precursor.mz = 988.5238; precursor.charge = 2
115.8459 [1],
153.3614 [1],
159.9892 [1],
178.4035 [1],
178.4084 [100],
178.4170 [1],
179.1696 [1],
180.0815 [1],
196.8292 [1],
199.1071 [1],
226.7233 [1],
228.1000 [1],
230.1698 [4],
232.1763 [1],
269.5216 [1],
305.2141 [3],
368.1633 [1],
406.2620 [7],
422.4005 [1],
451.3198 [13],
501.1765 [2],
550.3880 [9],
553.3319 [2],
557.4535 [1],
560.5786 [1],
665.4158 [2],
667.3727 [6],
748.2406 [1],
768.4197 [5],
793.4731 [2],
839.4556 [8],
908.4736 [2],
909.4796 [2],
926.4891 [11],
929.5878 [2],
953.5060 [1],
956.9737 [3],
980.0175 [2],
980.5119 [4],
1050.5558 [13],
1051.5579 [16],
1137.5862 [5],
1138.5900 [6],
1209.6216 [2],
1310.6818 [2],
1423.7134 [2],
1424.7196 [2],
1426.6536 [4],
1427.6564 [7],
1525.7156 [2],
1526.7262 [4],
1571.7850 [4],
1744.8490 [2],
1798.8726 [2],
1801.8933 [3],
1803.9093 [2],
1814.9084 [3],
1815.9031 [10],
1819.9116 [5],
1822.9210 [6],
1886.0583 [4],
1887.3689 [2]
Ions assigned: y1 +K(+304.21) at 451.3198 | y2 +V at 550.3880 | y3 +D at 665.4158 | y4 +Q at 793.4731 | y5 +C(+57.02) at 953.5060 | y6 +P at 1050.5558 | y7 +S at 1137.5862 | y10 +NTA at 1423.7134 | b1 +(+304.21)-T at 406.2620 | b2 +F at 553.3319 | b3 +N at 667.3727 | b4 +T at 768.4197 | b5 +A at 839.4556 | b6 +S at 926.4891 | b10 at 1426.6536 | b11 +V at 1525.7156 | b6-H2O at 908.4736 | precursor-NH3²⁺ at 980.0175 | int. PC(+57.02)QD at 501.1765 | cleaved tag at 305.2141 | precursor-NH3²⁺ M+1 at 980.5119 | y6 M+1 at 1051.5579 | y7 M+1 at 1138.5900 | y10 M+1 at 1424.7196 | b10 M+1 at 1427.6564 | b11 M+1 at 1526.7262
Sequence: (+304.21)-TFNTASPC(+57.02)QDVK(+304.21) (99%)
Molecular formula: C73[13C]14H140N18[15N]4O27S | Precursor mass error: +0.0 ppm | Bonds covered: 11 of 11 | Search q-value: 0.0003 | Source protein: Protein Hook homolog 1 (HOOK1, Q9UJC3) | Protein positions: 24-35 | Species: Homo sapiens | Neutral mass: 1975.033 Da | Termini: one end was not made by the enzyme

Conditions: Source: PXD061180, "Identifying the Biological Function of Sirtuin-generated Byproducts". Material from Homo sapiens was analysed. The sample: strain: HCT116; material: cell lysate; extract: soluble fraction after 48-58 °C heat gradient; multiplexed treatments: water control, O-acetyl-ADP-ribose, ADP-ribose, nicotinamide, NAD, AMP (1 mM each). Enzyme: trypsin. Fragmentation was carried out by HCD, with Orbitrap Fusion Lumos as the instrument.